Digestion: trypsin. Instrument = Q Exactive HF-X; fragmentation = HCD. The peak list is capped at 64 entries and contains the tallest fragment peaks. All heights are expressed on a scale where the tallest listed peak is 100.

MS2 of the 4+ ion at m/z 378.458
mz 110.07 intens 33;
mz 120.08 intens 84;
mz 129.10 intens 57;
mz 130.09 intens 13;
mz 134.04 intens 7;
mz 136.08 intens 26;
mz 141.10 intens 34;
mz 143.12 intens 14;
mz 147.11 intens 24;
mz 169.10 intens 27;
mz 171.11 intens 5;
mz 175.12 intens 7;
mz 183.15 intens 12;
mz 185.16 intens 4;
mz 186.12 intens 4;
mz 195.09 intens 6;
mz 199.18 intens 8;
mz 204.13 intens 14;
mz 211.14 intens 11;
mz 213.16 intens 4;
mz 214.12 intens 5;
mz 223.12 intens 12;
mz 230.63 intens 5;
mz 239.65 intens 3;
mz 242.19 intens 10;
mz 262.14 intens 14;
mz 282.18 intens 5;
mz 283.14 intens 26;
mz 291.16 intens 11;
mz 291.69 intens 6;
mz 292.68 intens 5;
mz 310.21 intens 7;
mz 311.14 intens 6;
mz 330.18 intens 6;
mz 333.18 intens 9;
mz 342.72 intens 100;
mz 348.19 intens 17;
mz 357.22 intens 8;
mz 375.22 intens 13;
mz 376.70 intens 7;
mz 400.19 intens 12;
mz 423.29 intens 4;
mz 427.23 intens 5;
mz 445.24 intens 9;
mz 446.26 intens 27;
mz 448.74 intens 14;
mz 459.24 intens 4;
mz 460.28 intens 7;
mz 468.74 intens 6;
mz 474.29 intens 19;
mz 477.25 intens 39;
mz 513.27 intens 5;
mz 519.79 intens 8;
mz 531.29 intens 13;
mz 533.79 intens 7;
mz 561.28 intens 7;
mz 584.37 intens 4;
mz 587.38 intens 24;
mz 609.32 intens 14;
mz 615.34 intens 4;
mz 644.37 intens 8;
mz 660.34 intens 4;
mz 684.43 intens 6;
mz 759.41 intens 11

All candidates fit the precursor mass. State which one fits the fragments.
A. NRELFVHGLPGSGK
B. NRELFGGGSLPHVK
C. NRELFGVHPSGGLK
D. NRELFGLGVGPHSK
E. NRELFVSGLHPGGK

Option A.

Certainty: 99%
Peak assignments:
  110.07 imm H
  120.08 imm F
  129.10 y1-H2O
  130.09 y1-NH3
  147.11 y1
  186.12 y2-H2O
  204.13 y2
  214.12 y5-H2O(2+)
  223.12 y5(2+)
  291.16 y3
  330.18 y4-H2O
  348.19 y4
  376.70 y8(2+)
  400.19 b3
  427.23 y5-H2O
  445.24 y5
  448.74 b7(2+)
  468.74 b8-NH3(2+)
  477.25 b8(2+)
  513.27 b4
  533.79 b9(2+)
  615.34 y7
  660.34 b5
  759.41 b6
Another precursor seems to contribute: APLVLKD, 2+, precursor 378.24. Ions: y1 134.04, b2 169.10, y2 262.14, b3 282.18, y3 375.22, y4 474.29, y5 587.38, y6 684.43